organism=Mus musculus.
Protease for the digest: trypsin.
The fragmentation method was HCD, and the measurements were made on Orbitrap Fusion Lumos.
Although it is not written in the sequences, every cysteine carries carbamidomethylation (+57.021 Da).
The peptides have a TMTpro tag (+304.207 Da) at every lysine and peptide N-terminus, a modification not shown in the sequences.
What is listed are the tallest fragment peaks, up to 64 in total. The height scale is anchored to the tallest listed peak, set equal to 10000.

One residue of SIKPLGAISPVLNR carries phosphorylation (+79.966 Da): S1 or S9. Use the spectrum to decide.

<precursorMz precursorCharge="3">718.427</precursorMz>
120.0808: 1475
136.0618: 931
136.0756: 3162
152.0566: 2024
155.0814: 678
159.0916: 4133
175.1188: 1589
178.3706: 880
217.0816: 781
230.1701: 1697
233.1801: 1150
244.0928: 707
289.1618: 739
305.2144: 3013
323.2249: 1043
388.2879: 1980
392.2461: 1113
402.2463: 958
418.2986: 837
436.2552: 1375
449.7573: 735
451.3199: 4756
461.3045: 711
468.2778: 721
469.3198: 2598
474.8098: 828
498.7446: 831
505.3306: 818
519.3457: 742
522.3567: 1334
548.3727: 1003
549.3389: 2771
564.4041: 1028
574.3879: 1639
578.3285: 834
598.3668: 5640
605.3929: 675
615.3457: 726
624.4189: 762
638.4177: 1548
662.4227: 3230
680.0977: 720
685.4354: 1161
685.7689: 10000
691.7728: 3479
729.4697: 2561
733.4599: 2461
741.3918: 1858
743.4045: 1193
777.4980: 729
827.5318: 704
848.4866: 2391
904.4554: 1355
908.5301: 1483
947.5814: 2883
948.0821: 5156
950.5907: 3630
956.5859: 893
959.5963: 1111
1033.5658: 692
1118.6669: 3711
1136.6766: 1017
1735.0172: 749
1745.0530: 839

It is on S9, making the peptide SIKPLGAIS(ph)PVLNR. For b3^2 at 469.3198, b5^2 at 574.3879 and b7^2 at 638.4177, S9 gives a match and placement on S1 gives none.

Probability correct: 99%
Fragment ions: y1 175.1188, y2 289.1618, tag ion 305.2144, b1 392.2461, y3 402.2463, b3^2 469.3198, b2 505.3306, b5^2 574.3879, y5 598.3668, b7^2 638.4177, precursor-98^3 685.7689, b9-98^2 729.4697, b11-98^2 827.5318, y9-98 908.5301, y11-98 1118.6669, b11-17 1735.0172